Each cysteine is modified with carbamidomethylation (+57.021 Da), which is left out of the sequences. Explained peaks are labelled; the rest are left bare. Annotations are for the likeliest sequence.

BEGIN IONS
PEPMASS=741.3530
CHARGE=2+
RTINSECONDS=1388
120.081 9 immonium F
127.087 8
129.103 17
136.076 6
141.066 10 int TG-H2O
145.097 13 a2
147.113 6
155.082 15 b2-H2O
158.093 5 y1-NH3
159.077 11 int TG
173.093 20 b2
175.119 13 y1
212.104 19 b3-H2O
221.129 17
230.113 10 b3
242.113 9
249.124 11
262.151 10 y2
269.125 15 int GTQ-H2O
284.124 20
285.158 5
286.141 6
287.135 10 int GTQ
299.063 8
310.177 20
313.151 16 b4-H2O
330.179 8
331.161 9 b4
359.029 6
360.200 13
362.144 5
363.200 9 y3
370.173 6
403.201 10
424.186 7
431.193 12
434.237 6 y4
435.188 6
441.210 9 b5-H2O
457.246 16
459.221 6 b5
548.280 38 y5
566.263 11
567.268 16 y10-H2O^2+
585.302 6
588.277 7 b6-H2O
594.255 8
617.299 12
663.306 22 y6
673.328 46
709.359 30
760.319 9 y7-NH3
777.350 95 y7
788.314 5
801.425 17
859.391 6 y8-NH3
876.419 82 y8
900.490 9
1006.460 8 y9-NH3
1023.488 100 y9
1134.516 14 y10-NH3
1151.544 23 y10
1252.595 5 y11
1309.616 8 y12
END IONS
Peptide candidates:
1) ATGTQFVNDNATSR [99%]
Mods: none | Monoisotopic mass: 1480.6906 Da | Precursor mass error: +0.5 ppm | Bond coverage: 12 of 13 | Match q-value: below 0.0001

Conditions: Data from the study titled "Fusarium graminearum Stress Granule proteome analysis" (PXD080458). Organism(s): Fusarium graminearum. Experimental condition: extract: stress granule-enriched fraction. Proteolysis was carried out with trypsin. Instrument of acquisition: Q Exactive.